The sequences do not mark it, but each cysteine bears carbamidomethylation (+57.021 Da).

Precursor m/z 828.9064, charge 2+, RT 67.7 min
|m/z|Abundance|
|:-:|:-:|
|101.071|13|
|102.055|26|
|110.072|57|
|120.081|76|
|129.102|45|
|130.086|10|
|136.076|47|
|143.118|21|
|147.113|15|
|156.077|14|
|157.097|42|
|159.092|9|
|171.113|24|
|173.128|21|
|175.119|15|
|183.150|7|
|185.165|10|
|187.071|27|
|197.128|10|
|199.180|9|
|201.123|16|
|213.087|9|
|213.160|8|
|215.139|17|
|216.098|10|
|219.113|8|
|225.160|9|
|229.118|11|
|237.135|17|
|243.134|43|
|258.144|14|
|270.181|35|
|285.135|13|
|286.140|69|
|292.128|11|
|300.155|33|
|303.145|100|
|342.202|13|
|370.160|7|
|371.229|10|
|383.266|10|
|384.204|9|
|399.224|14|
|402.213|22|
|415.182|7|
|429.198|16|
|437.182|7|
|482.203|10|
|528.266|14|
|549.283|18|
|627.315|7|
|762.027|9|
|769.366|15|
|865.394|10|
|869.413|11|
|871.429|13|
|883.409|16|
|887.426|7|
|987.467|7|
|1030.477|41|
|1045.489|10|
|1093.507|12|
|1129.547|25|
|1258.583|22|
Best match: VGELEVFNGYFVHF 0.99
Molecular formula: C81H109N17O21 | Share of listed intensity explained: 70% | Bond coverage: 10 of 13 | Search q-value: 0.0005 | Precursor neutral mass: 1655.798 Da | Peptide ends: one end was not made by the enzyme | Residues the ladder does not order: V1-G2, G9-Y10, H13-F14
Identified fragments: 303.145 [y2+], 402.213 [y3+], 549.283 [y4+], 769.366 [y6+], 883.409 [y7+], 1030.477 [y8+], 1129.547 [y9+], 1258.583 [y10+], 157.097 [b2+], 286.140 [b3+], 399.224 [b4+], 528.266 [b5+], 285.135 [y2-H2O+], 384.204 [y3-H2O+], 129.102 [a2+], 258.144 [a3+], 371.229 [a4+], 187.071 [int(GE)], 201.123 [int(EV-CO)], 215.139 [int(EL-CO)], 229.118 [int(EV)], 237.135 [int(VH)], 243.134 [int(EL)], 300.155 [int(GEL)], 342.202 [int(LEV)], 429.198 [int(GELE)], 482.203 [int(FNGY)], 102.055 [immonium E], 110.072 [immonium H], 120.081 [immonium F], 136.076 [immonium Y]

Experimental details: Digestion of the proteins employed trypsin. Acquisition was done on Q Exactive HF-X.